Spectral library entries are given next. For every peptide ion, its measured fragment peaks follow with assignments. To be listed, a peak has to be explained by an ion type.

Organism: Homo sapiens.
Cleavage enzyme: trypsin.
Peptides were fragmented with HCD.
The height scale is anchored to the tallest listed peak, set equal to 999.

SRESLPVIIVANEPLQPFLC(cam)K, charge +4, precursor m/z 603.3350
120.080 Th, 782 = Imm-F;
129.103 Th, 569 = y1-H2O;
147.114 Th, 309 = y1;
222.095 Th, 215 = b4-NH3++;
307.147 Th, 285 = y2;
335.680 Th, 266 = b6++;
420.231 Th, 231 = y3;
573.308 Th, 539 = b5;
664.348 Th, 999 = y5;
769.424 Th, 992 = b7;
775.394 Th, 213 = y6-NH3;
882.514 Th, 842 = b8;
1002.549 Th, 248 = y8
Reliability: high

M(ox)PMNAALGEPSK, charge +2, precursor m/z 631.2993
129.103 Th, 291 = y1-H2O;
130.086 Th, 94 = y1-NH3;
147.113 Th, 252 = y1;
181.097 Th, 194 = b2-CH4SO;
185.092 Th, 96 = PS internal;
216.134 Th, 86 = y2-H2O;
234.146 Th, 190 = y2;
245.095 Th, 179 = b2;
312.139 Th, 84 = b3-CH4SO;
313.187 Th, 112 = y3-H2O;
331.198 Th, 999 = y3;
376.140 Th, 117 = b3;
414.180 Th, 78 = PMNA internal;
517.264 Th, 250 = y5;
599.303 Th, 227 = p-CH4SO++;
701.384 Th, 209 = y7;
772.421 Th, 108 = y8;
867.403 Th, 100 = b9-CH4SO;
886.467 Th, 192 = y9;
1017.509 Th, 165 = y10
Reliability: high

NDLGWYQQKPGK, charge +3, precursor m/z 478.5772
129.102 Th, 818 = y1-H2O;
130.087 Th, 148 = y1-NH3;
136.076 Th, 999 = Imm-Y;
147.113 Th, 279 = y1;
159.092 Th, 780 = Imm-W;
202.082 Th, 381 = a2;
204.135 Th, 220 = y2;
216.115 Th, 395 = GW-CO internal;
230.077 Th, 507 = b2;
244.108 Th, 460 = GW internal;
292.130 Th, 199 = YQ internal;
301.187 Th, 821 = y3;
424.735 Th, 228 = y7++;
429.282 Th, 244 = y4;
546.288 Th, 168 = y9++;
557.339 Th, 195 = y5;
668.377 Th, 218 = y6-NH3;
685.400 Th, 249 = y6;
848.466 Th, 456 = y7
Reliability: high

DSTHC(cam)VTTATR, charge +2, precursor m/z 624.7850
110.071 Th, 999 = Imm-H;
133.043 Th, 65 = Imm-C(cam);
175.072 Th, 55 = a2;
175.119 Th, 168 = y1;
203.067 Th, 40 = b2;
211.119 Th, 39 = TH-CO internal;
239.114 Th, 89 = TH internal;
259.141 Th, 44 = y2-NH3;
276.168 Th, 42 = y2;
286.105 Th, 45 = b3-H2O;
298.097 Th, 89 = HC(cam) internal;
413.176 Th, 127 = a4;
423.160 Th, 57 = b4-H2O;
441.173 Th, 116 = b4;
448.252 Th, 69 = y4;
473.234 Th, 401 = y8++;
523.755 Th, 63 = y9++;
549.299 Th, 296 = y5;
567.275 Th, 42 = y10++;
573.213 Th, 47 = a5;
601.206 Th, 97 = b5;
615.773 Th, 44 = p-H2O++;
616.274 Th, 59 = p-NH3++;
648.368 Th, 424 = y6;
700.277 Th, 40 = b6;
791.379 Th, 41 = y7-NH3;
808.400 Th, 990 = y7;
945.465 Th, 213 = y8;
1046.507 Th, 40 = y9
Reliability: high